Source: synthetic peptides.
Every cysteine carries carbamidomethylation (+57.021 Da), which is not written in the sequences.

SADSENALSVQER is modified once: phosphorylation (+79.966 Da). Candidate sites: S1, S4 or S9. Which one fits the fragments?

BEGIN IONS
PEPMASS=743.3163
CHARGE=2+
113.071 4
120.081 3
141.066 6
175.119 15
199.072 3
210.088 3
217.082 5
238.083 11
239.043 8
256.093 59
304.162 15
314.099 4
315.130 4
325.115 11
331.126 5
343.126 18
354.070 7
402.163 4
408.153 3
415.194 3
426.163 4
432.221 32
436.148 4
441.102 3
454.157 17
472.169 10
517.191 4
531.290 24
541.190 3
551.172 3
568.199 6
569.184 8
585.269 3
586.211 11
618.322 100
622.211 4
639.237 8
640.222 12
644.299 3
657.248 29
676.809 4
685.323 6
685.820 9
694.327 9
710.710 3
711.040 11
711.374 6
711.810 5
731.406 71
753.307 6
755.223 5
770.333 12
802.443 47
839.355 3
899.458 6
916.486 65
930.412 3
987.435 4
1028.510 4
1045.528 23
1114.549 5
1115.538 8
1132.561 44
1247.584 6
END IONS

Agreement with b2 at 239.043, b3 at 354.070 and y10 at 1132.561 is found for S1 but not for S4. y5 at 618.322, y6 at 731.406 and y8 at 916.486 will fit S1 but will not fit S9. S(ph)ADSENALSVQER, modified at S1.

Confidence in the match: 99%
Ion assignments: 175.119 is y1 | 304.162 is y2 | 432.221 is y3 | 531.290 is y4 | 618.322 is y5 | 731.406 is y6 | 802.443 is y7 | 916.486 is y8 | 1045.528 is y9 | 1132.561 is y10 | 1247.584 is y11 | 239.043 is b2 | 354.070 is b3 | 441.102 is b4 | 755.223 is b7 | 415.194 is y3-NH3 | 899.458 is y8-NH3 | 1028.510 is y9-NH3 | 1114.549 is y10-H2O | 1115.538 is y10-NH3 | 141.066 is b2-H3PO4 | 256.093 is b3-H3PO4 | 343.126 is b4-H3PO4 | 472.169 is b5-H3PO4 | 586.211 is b6-H3PO4 | 657.248 is b7-H3PO4 | 770.333 is b8-H3PO4 | 694.327 is p-H3PO4++ | 199.072 is internal SE-H2O | 217.082 is internal SE | 315.130 is internal ENA | 331.126 is internal SEN | 402.163 is internal SENA